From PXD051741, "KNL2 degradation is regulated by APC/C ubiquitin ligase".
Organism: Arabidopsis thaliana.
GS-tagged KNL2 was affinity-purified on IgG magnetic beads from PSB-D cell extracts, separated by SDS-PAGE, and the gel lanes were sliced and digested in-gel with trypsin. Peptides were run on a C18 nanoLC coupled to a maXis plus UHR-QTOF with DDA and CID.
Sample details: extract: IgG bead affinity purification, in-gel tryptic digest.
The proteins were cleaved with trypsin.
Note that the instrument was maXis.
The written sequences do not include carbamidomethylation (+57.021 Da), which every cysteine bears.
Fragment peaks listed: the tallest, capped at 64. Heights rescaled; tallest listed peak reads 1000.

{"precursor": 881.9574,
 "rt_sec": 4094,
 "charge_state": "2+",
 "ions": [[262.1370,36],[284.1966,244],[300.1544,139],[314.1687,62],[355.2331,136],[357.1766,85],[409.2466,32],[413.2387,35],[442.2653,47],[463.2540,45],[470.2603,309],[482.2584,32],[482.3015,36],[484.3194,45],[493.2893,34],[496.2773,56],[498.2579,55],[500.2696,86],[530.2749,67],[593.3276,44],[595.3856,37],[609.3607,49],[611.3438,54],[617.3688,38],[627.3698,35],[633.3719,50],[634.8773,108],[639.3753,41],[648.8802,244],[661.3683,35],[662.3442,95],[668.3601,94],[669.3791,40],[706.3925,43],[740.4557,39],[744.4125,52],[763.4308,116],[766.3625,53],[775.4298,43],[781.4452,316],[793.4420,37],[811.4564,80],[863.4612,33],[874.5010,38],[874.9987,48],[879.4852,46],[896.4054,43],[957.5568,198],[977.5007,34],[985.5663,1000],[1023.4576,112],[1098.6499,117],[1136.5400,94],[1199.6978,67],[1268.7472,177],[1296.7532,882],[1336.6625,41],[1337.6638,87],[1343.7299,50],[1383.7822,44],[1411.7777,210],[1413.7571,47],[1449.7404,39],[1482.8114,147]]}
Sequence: EALLSLLQEDEFIDK 90%
Modified residues: none; Monoisotopic mass: 1761.9036 Da; Precursor mass error: -1.9 ppm; Cleavages seen: 6 of 14; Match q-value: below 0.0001; Observed mass: 1761.900 Da; Residues whose order the peaks leave open: E1-L3, S5-L6, Q8-E9, D10-I13, D14-K15
Assigned peaks: y2 (262.1370); b3 (314.1687); b4-H2O (409.2466); b5-H2O (496.2773); b6-H2O (609.3607); b6 (627.3698); b7 (740.4557); y6 (766.3625); y8 (1023.4576); y9 (1136.5400); y11 (1336.6625); y12 (1449.7404)